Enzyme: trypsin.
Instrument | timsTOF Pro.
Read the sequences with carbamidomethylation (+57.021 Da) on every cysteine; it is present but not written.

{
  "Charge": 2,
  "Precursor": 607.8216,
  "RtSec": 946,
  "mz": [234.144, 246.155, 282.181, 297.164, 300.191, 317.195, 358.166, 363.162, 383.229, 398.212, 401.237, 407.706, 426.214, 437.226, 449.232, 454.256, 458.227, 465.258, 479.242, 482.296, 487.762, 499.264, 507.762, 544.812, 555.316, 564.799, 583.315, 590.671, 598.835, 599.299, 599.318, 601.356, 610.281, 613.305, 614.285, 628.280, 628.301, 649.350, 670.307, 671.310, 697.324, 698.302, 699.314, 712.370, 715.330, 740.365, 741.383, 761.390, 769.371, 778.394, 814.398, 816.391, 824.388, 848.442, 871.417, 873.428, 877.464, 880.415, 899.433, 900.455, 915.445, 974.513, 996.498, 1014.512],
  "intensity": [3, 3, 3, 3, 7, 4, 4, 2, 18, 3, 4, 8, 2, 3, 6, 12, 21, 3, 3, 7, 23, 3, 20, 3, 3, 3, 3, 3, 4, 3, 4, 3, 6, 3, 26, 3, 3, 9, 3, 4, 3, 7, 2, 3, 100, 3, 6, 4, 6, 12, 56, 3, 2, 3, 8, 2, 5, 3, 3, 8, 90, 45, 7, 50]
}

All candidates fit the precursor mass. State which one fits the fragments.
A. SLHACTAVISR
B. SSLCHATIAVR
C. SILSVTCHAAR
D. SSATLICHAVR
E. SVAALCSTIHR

SILSVTCHAAR, labeled C. Per candidate, the matched b and y ions number 4 for A, 0 for B, 13 for C, 0 for D and 1 for E.

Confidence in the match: very strong
Annotated peaks:
y6: 715.330
y7: 814.398
y9: 1014.512
y5: 614.285
y9^2+: 507.762
b4-H2O: 383.229
y4: 454.256
y7^2+: 407.706
b5-H2O: 482.296
y6-NH3: 698.302
y9-H2O: 996.498
LSV internal: 300.191
y6^2+: 358.166
b7: 761.390
y3: 317.195
b4: 401.237
b6: 601.356
y2: 246.155
y4-NH3: 437.226
precursor-NH3^2+: 599.299
y6-H2O: 697.324
LSV-H2O internal: 282.181
Further peaks fit a co-eluting peptide: KIPVESNTISK (2+), giving y2 234.144, y6 649.350, y7 778.394, y8 877.464, y9 974.513